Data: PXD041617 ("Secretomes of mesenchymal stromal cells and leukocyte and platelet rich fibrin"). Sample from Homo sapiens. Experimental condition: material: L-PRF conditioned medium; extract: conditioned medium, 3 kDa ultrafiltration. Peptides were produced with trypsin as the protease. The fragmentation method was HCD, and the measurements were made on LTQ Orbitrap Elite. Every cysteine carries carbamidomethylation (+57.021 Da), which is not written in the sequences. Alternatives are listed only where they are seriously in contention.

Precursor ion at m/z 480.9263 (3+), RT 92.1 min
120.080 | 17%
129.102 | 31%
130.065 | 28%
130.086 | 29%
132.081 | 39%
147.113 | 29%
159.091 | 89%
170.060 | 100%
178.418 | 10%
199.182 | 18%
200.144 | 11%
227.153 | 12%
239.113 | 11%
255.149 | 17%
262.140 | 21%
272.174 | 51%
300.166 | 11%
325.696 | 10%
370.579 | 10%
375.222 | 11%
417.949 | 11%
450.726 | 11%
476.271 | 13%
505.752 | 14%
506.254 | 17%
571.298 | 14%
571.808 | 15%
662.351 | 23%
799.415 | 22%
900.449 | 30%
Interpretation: WLLQTHWTLDK [confident]
Modifications: none
Theoretical neutral mass: 1439.7561 Da
Mass error: +0.6 ppm
Backbone bonds with an ion: 8 of 10
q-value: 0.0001
Source protein: Fermitin family homolog 3 (FERMT3, Q86UX7)
Precursor neutral mass: 1439.757 Da
Residues the ladder does not order: W1-L2, L3-Q4
Labelled peaks: 129.102 y1-H2O, 130.086 y1-NH3, 147.113 y1, 159.091 immonium W, 239.113 int TH, 262.140 y2, 272.174 a2, 300.166 b2, 375.222 y3, 450.726 y7^2, 476.271 y4, 505.752 y8-H2O^2, 506.254 y8-NH3^2, 571.298 y9^2, 662.351 y5, 799.415 y6, 900.449 y7